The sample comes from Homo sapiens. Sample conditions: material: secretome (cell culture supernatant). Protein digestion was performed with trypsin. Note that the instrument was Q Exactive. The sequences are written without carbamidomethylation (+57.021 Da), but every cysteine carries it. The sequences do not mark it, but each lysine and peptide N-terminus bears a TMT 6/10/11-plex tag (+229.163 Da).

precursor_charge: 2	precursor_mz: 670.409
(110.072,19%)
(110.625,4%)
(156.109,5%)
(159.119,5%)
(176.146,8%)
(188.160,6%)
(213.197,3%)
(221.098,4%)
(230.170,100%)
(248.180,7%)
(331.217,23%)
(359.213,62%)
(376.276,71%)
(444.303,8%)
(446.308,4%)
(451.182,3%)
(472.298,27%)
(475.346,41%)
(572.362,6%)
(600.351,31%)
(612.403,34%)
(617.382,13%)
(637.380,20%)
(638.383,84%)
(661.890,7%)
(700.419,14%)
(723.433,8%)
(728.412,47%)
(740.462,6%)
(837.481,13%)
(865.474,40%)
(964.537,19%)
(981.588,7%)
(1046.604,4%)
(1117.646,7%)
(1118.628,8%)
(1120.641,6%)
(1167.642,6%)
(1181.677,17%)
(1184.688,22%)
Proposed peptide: ELQQHVK - 99%
Molecular formula: C54[13C]8H104N14[15N]2O16
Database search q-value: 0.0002
Precursor neutral mass: 1338.803 Da
Peaks accounted for:
imm(H): 110.072
intact tag: 230.170
a1+: 331.217
b1+: 359.213
y1+: 376.276
a2+: 444.303
b2+: 472.298
y2+: 475.346
a3+: 572.362
b3+: 600.351
y3+: 612.403
precursor-NH3++: 661.890
a4+: 700.419
y4-NH3+: 723.433
b4+: 728.412
y4+: 740.462
a5+: 837.481
b5+: 865.474
b6+: 964.537